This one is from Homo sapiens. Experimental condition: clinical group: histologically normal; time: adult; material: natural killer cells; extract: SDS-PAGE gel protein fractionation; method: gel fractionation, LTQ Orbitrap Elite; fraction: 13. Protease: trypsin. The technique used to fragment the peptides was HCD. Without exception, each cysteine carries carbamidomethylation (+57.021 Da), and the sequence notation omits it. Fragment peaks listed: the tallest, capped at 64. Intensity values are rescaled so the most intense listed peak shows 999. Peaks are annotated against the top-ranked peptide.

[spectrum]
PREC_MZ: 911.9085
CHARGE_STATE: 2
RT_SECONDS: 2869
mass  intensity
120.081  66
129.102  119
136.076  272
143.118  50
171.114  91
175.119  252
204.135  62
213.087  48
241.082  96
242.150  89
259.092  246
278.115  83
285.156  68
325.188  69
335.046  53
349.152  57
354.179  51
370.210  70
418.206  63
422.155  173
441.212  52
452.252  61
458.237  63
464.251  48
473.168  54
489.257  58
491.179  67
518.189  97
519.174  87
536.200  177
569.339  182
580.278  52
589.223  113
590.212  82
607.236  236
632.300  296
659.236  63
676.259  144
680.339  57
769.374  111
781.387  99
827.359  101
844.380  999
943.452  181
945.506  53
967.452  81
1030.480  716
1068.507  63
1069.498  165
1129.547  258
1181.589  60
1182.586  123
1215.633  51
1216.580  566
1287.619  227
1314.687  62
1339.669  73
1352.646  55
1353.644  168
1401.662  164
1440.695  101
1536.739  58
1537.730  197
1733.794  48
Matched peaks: imm. Y at 136.076 | y1 at 175.119 | int PD at 213.087 | b2-H2O at 241.082 | b2 at 259.092 | int YN at 278.115 | int YNA at 349.152 | b3 at 422.155 | y4-NH3 at 441.212 | y4 at 458.237 | b4-H2O at 518.189 | b4-NH3 at 519.174 | b4 at 536.200 | b5-H2O at 589.223 | b5-NH3 at 590.212 | b5 at 607.236 | y6 at 632.300 | b6-H2O at 676.259 | y8-NH3 at 827.359 | y8 at 844.380 | y9 at 943.452 | y10 at 1030.480 | y11 at 1129.547 | y12 at 1216.580 | y13 at 1287.619 | y14 at 1401.662
Peptide: (+42.01)-TDYNASVSVPDSSGPER
ID confidence: near certain
Mods: acetylation on the N-terminus
Precursor mass error: +0.4 ppm
Protein: Heterogeneous nuclear ribonucleoprotein K (HNRNPK, P61978)
Position in protein: 70-86
Precursor neutral mass: 1821.802 Da
Order taken from the database: T1-D2, P10-D11, G14-E16